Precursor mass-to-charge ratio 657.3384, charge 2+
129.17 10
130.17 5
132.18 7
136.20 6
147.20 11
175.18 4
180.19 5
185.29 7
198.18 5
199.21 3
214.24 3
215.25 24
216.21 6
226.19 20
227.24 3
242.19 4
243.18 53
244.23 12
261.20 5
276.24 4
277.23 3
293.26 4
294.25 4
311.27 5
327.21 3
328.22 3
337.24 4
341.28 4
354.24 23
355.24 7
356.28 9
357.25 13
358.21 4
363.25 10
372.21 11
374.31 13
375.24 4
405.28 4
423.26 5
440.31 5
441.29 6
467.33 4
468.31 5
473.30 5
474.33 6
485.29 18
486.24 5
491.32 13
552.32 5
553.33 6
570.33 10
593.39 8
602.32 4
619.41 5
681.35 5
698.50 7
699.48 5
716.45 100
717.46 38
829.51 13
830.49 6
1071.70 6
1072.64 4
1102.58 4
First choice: IENQIPQQSEK
Reliability: 99%
Molecular formula: C55H92N16O21
Monoisotopic mass: 1312.6623 Da
Bonds covered: 9 of 10
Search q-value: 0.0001
Source protein: non-specific serine/threonine protein kinase (724672, A0A7M7LPB3)
Taxon: Apis mellifera
Stretches of unproven order: I1-E2
Annotated peaks:
- y1-H2O, 129.17
- y1, 147.20
- a2, 215.25
- b2-NH3, 226.19
- b2, 243.18
- y2, 276.24
- b3, 357.25
- b3 isotope, 358.21
- y3, 363.25
- b4-H2O, 467.33
- b4-NH3, 468.31
- y4-H2O, 473.30
- y4-NH3, 474.33
- b4, 485.29
- b4 isotope, 486.24
- y4, 491.32
- a5, 570.33
- y5-NH3, 602.32
- y5, 619.41
- y6-H2O, 698.50
- y6, 716.45
- y6 isotope, 717.46
- y7, 829.51
- y7 isotope, 830.49
- y9, 1071.70
- y9 isotope, 1072.64

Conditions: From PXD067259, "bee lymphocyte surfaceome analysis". This sample is of Apis mellifera origin. Conditions of this sample: material: hemocytes; extract: cell-surface tryptic shaving peptides. The enzyme used for digestion was trypsin. MS instrument: Orbitrap Exploris 240 | fragmentation: HCD. Fragment masses are of low resolution, good to about 0.5 m/z.